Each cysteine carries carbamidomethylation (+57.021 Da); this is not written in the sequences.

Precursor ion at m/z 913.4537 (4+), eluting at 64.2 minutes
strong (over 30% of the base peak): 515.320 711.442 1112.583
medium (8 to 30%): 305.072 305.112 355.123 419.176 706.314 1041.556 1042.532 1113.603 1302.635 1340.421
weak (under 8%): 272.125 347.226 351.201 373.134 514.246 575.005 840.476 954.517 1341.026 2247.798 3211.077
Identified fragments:
| m/z | ion |
|---|---|
| 347.226 | y3 |
| 515.320 | y5 |
| 711.442 | y7 |
| 840.476 | y8 |
| 954.517 | y9 |
| 1041.556 | y10 |
| 1112.583 | y11 |
| 1302.635 | y24²⁺ |
| 419.176 | b4 |
| 272.125 | b3-H2O |
| 514.246 | b5-H2O |
| 355.123 | internal EQD-H2O |
| 373.134 | internal EQD |
Proposed peptide: STTEIDAELSDKLSTEIGYEQDIASNEPVPATVK - 90%
Formula: C156H252N38O62
Calculated monoisotopic mass: 3649.7734 Da
Matched intensity: 75%
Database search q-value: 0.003
Precursor neutral mass: 3649.786 Da
Order taken from the database: S1-E4, I5-S10, D11-I23, P28-V29, P30-A31, T32-K34

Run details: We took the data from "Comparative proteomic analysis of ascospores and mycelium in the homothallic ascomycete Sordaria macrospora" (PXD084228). Sample origin: Sordaria macrospora. Sample conditions: genotype: wild type; medium: SWG medium. Proteolysis was carried out with trypsin. Instrument and fragmentation method: Q Exactive HF, HCD.